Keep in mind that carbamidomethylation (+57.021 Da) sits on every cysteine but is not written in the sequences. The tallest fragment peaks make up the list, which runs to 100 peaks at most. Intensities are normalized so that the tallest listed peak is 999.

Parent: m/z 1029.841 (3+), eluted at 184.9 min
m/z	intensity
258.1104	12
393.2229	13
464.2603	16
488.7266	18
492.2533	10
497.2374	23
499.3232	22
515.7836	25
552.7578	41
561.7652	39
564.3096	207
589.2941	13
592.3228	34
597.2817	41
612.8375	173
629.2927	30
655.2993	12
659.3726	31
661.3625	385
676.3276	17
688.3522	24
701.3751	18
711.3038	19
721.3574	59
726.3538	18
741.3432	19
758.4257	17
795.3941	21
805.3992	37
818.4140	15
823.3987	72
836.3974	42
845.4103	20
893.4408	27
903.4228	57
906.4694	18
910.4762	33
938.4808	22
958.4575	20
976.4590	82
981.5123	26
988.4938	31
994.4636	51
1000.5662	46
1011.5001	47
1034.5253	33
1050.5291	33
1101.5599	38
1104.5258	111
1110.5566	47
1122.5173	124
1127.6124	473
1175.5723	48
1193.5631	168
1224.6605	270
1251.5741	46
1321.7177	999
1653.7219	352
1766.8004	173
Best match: ALHAAGAEDGTQAMDVDIPPPPAESFPLAAK, strong
Molecular formula: C136H211N35O45S | Bond coverage: 14 of 30 | Observed mass: 3086.501 Da
Fragment ions:
m/z 258.1104: int GAE
m/z 393.2229: b4
m/z 464.2603: b5
m/z 488.7266: b11-H2O(2+)
m/z 499.3232: y5
m/z 515.7836: y10(2+)
m/z 552.7578: b12-H2O(2+)
m/z 561.7652: b12(2+)
m/z 564.3096: y11(2+)
m/z 592.3228: b7
m/z 597.2817: b13(2+)
m/z 612.8375: y12(2+)
m/z 629.2927: int PPAESF
m/z 661.3625: y13(2+)
m/z 711.3038: b15-H2O(2+)
m/z 721.3574: b8
m/z 836.3974: b9
m/z 976.4590: b11-H2O
m/z 994.4636: b11
m/z 1104.5258: b12-H2O
m/z 1122.5173: b12
m/z 1127.6124: y11
m/z 1175.5723: y23-NH3(2+)
m/z 1193.5631: b13
m/z 1224.6605: y12
m/z 1321.7177: y13
m/z 1653.7219: b17
m/z 1766.8004: b18

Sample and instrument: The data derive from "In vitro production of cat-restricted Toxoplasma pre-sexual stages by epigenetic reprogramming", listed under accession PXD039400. The study covers Homo sapiens and Toxoplasma gondii RH. Conditions of this sample: strain: RH AP2XII-1 mAID / AP2XI-2 mAID; material: infected human foreskin fibroblast cells; genotype: AP2XII-1 and AP2XI-2 conditional double knockdown (auxin-inducible degron); treatment: indole-3-acetic acid (AP2 depletion); time: 48 h; medium: DMEM with 10% fetal bovine serum. The proteins had been digested by trypsin. Measurements were performed with Q Exactive HF as the instrument.